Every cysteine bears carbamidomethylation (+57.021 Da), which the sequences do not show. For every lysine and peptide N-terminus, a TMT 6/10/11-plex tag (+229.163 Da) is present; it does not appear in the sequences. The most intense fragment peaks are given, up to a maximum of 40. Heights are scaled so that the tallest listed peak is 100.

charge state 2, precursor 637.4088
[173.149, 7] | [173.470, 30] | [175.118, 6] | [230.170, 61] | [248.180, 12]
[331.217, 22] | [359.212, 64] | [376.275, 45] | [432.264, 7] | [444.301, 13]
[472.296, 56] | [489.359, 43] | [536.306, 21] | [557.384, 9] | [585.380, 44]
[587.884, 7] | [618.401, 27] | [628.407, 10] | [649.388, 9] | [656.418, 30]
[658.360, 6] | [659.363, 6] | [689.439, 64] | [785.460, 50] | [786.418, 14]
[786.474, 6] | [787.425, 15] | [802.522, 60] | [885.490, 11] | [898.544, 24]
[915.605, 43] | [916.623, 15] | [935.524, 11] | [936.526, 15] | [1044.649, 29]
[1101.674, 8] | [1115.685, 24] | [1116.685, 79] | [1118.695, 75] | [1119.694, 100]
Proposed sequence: EIIAELK
Match confidence: confident, 99%
Other contenders: none
Modifications: only the fixed ones; Formula: C53[13C]8H106N10[15N]2O16; Precursor mass error: -2.2 ppm; Matched intensity: 56%; Backbone bonds with an ion: 6 of 6; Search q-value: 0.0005; Precursor neutral mass: 1272.803 Da; Stretches of unproven order: none
Assignments: 376.275 y1, 489.359 y2, 618.401 y3, 689.439 y4, 802.522 y5, 915.605 y6, 359.212 b1, 472.296 b2, 585.380 b3, 656.418 b4, 785.460 b5, 898.544 b6, 331.217 a1, 444.301 a2, 557.384 a3, 628.407 precursor-H2O++, 230.170 whole tag

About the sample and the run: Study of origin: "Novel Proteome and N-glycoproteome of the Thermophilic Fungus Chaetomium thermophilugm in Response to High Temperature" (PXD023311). The biological material was derived from Thermochaetoides thermophila. Sample conditions: strain: CGMCC 3.17990; material: mycelium; medium: CCM medium; time: 3 days growth; temperature: 30, 50 and 55 °C mixed in one TMT set; fraction: 18. For digestion, trypsin was used. Acquisition: HCD on Q Exactive Plus.